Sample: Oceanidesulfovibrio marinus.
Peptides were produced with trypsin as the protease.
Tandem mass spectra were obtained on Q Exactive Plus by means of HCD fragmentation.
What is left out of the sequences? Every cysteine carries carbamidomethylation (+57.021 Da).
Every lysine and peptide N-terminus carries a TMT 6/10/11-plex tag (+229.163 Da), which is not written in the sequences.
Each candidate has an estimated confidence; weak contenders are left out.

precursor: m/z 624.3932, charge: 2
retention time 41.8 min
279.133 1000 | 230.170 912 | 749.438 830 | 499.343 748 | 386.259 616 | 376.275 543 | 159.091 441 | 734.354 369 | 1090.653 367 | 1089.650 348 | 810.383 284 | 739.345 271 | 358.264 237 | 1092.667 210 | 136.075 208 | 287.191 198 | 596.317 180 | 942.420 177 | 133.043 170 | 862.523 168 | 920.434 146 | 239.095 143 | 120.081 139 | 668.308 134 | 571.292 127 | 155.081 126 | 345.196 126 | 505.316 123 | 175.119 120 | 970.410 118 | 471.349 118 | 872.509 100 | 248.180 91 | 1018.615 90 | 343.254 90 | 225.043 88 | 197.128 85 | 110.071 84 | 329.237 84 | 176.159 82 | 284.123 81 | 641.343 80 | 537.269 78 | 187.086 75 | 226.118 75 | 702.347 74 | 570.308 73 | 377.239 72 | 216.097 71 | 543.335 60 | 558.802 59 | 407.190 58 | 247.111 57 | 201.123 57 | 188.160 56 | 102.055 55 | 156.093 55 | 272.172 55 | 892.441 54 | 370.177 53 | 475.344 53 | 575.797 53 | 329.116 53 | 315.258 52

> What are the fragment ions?
376.28 -> y(1), 505.32 -> y(2), 749.44 -> y(4), 862.52 -> y(5), 287.19 -> b(1), 386.26 -> b(2), 499.34 -> b(3), 872.51 -> b(6), 358.26 -> a(2), 471.35 -> a(3), 102.06 -> Imm-E, 120.08 -> Imm-F, 230.17 -> cleaved tag

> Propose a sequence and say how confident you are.
- GVLPFEK [high]

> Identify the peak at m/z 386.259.
Ion b(2) is the peak at m/z 386.259: the first 2 residues (GV), charge 1+.

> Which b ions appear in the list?
b1, b2, b3 and b6.

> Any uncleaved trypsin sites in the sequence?
The peptide contains none.

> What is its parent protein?
Pyruvate:ferredoxin oxidoreductase (nifJ, A0ABX6NC80), residues 569 to 575.